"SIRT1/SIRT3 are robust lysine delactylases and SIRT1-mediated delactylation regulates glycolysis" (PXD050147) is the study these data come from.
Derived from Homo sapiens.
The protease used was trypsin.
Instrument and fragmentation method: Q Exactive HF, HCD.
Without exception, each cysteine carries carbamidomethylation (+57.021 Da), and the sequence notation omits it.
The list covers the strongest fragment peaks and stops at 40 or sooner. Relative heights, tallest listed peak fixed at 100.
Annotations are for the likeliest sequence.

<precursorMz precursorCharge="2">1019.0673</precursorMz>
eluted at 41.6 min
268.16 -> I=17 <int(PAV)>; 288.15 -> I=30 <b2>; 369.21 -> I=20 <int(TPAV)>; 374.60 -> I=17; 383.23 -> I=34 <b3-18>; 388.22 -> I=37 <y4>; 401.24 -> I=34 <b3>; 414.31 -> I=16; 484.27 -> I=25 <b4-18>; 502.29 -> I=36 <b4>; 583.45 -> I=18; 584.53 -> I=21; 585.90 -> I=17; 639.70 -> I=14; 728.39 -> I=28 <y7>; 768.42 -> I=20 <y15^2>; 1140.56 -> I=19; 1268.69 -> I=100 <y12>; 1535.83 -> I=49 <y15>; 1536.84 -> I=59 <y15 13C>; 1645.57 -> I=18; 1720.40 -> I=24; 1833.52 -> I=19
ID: K(+72.02)SLTPAVPVESKPDKPSGK
Confidence: uncertain
Other candidates: none
Neutral mass: 2036.120 Da